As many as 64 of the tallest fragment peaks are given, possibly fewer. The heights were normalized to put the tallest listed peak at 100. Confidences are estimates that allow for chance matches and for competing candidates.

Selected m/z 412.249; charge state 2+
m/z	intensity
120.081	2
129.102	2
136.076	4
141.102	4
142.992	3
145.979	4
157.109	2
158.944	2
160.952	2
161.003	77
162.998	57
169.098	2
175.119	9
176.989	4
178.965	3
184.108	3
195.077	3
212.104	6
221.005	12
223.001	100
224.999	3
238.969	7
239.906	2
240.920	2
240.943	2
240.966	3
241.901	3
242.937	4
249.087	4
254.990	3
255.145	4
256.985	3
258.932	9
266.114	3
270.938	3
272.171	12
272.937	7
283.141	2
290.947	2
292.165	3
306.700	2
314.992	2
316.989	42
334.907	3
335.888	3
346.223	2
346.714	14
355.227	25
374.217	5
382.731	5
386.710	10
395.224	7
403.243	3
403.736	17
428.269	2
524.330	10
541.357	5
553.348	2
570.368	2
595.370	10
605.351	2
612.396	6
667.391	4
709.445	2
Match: NPALRPR [99%]
Modifications: none; Elemental formula: C35H62N14O9; Matched intensity: 25%; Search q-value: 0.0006; Species: Salpingoeca rosetta; Neutral mass: 822.483 Da
Labelled peaks: [(175.119, "y1"), (272.171, "y2"), (428.269, "y3"), (541.357, "y4"), (612.396, "y5"), (306.700, "y5++"), (709.445, "y6"), (355.227, "y6++"), (212.104, "b2"), (283.141, "b3"), (157.109, "y1-H2O"), (524.330, "y4-NH3"), (595.370, "y5-NH3"), (346.714, "y6-NH3++"), (195.077, "b2-NH3"), (266.114, "b3-NH3"), (184.108, "a2"), (255.145, "a3"), (403.243, "prec-H2O++"), (403.736, "prec-NH3++")]

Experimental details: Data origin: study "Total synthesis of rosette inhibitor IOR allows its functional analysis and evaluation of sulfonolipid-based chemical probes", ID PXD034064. The protein sample was treated with trypsin for digestion.